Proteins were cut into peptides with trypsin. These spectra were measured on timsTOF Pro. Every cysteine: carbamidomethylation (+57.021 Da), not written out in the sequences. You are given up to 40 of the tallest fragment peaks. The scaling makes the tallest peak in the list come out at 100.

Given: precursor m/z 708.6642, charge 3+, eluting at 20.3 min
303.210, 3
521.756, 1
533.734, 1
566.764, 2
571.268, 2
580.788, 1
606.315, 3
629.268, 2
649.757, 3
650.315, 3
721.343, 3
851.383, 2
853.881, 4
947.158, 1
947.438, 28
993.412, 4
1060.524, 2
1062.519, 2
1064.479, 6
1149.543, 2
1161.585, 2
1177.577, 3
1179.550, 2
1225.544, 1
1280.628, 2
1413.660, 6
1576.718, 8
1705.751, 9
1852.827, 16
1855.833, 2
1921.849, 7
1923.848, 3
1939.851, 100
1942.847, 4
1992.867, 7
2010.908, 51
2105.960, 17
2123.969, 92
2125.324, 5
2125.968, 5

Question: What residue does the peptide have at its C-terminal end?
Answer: Arginine, R.

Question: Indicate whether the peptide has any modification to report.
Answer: None to report.

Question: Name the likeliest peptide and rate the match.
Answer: IASFEYDHTLPEDSTDKR (confidence 0.99)

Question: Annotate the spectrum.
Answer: y(2) (303.210) | y(9)-H2O 2+ (521.756) | y(5) (606.315) | y(6) (721.343) | b(15) 2+ (853.881) | y(8) (947.438) | y(9) (1060.524) | b(9) (1064.479) | y(10) (1161.585) | y(11)-H2O (1280.628) | y(12) (1413.660) | y(13) (1576.718) | y(14) (1705.751) | y(15) (1852.827) | y(16)-H2O (1921.849) | y(16) (1939.851) | y(17)-H2O (1992.867) | y(17) (2010.908) | precursor (2123.969)

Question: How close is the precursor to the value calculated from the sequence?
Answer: m/z (calc) = 708.6675; error = -4.7 ppm.

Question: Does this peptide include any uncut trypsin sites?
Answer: Cleavage did not occur after K17; the total is 1.